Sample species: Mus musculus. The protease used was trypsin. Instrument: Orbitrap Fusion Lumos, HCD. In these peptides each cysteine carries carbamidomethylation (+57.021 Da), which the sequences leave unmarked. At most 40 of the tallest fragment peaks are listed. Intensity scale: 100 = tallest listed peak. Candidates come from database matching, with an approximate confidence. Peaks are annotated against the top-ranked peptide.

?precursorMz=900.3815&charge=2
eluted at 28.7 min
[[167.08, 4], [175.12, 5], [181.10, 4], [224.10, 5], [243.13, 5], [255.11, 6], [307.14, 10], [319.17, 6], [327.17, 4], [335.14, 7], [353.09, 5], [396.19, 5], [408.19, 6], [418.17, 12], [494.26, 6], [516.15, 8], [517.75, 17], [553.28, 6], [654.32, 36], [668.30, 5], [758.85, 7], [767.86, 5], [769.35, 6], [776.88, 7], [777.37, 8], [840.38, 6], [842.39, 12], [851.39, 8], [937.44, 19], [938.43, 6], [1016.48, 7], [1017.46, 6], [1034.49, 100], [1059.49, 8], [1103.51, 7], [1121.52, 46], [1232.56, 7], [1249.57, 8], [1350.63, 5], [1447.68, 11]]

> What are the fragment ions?
175.12 y1
255.11 b3-H3PO4
319.17 y3
327.17 internal PTQ
353.09 b3
517.75 y10++
553.28 y5
654.32 y6
668.30 b7-H3PO4
758.85 y15-H3PO4++
769.35 y7
840.38 y8
851.39 parent-H3PO4++
937.44 y9
1016.48 y10-H2O
1017.46 y10-NH3
1034.49 y10
1103.51 y11-H2O
1121.52 y11
1232.56 y12-NH3
1249.57 y12
1350.63 y13
1447.68 y14

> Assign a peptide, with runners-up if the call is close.
  QGS[Phospho]PTQSPPADTSFGSR, high, 99%

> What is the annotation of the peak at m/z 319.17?
The signal at m/z 319.17 corresponds to y3, namely the last 3 residues (GSR), charge 1+.

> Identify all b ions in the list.
b3.

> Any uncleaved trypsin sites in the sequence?
No missed sites.